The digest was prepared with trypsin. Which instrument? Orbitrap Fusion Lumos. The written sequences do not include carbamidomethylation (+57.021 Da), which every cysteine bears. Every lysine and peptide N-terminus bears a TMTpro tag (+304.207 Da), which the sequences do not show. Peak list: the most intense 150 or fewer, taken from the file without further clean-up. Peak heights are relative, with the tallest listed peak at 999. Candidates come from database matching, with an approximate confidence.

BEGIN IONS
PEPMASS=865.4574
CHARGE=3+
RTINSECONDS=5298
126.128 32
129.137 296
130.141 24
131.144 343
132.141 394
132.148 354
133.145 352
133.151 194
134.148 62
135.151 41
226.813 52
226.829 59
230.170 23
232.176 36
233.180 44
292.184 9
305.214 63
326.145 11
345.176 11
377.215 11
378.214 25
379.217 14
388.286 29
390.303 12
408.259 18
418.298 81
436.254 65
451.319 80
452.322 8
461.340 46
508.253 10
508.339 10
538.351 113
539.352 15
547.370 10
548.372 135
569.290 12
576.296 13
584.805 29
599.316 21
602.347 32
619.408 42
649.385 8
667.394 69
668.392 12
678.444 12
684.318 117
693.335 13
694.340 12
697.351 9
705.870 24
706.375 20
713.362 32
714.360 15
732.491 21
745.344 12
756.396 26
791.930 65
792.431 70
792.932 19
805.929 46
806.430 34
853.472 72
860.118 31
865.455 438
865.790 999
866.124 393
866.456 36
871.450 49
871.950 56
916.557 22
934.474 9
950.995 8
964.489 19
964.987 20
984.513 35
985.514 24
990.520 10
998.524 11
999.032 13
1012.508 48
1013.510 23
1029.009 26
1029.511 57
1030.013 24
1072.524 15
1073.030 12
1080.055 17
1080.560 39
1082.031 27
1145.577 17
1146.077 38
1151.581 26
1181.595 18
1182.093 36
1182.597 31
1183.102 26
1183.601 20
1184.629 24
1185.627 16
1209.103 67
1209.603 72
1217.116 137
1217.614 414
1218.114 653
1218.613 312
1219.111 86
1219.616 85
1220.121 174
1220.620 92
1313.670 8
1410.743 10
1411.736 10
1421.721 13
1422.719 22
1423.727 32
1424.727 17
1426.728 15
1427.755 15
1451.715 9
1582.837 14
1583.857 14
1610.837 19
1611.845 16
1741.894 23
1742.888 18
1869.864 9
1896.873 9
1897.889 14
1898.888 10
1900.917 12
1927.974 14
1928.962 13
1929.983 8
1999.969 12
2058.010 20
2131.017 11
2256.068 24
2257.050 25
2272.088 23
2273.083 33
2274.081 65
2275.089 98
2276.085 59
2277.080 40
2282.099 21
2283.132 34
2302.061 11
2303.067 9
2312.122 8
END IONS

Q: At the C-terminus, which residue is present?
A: Lysine (K)

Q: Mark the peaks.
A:
- 126.128: reporter
- 129.137: reporter
- 130.141: reporter
- 131.144: reporter
- 132.141: reporter
- 132.148: reporter
- 133.145: reporter
- 133.151: reporter
- 134.148: reporter
- 135.151: reporter
- 305.214: tag ion
- 408.259: a1
- 436.254: b1
- 451.319: y1
- 452.322: y1 13C
- 538.351: y2
- 539.352: y2 13C
- 576.296: b7-NH3²⁺
- 584.805: b7²⁺
- 599.316: b2
- 649.385: y3-H2O
- 667.394: y3
- 668.392: y3 13C
- 697.351: b9-NH3²⁺
- 705.870: b9²⁺
- 706.375: b9²⁺ 13C
- 713.362: b3
- 714.360: b3 13C
- 756.396: b10²⁺
- 791.930: y10²⁺
- 792.431: y10²⁺ 13C
- 792.932: y10²⁺ 13C2
- 805.929: b11²⁺
- 806.430: b11²⁺ 13C
- 853.472: y4
- 865.455: prec³⁺
- 865.790: prec³⁺ 13C
- 866.124: prec³⁺ 13C2
- 866.456: prec³⁺ 13C3
- 871.450: b12²⁺
- 871.950: b12²⁺ 13C
- 964.489: b13²⁺
- 964.987: b13²⁺ 13C
- 984.513: y5
- 985.514: y5 13C
- 998.524: y14²⁺
- 999.032: y14²⁺ 13C
- 1012.508: b6
- 1013.510: b6 13C
- 1029.009: b14²⁺
- 1029.511: b14²⁺ 13C
- 1030.013: b14²⁺ 13C2
- 1072.524: b15²⁺
- 1073.030: b15²⁺ 13C
- 1080.055: y15²⁺
- 1080.560: y15²⁺ 13C
- 1151.581: b7-NH3
- 1184.629: y7
- 1185.627: y7 13C
- 1313.670: y8
- 1410.743: b9
- 1411.736: b9 13C
- 1610.837: b11
- 1611.845: b11 13C
- 1741.894: b12
- 1742.888: b12 13C
- 1927.974: b13
- 1928.962: b13 13C

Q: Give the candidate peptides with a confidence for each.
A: MYNIADRLETVMWESK (0.99)

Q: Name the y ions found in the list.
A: y1, y2, y3, y4, y5, y7, y8, y10, y14 and y15.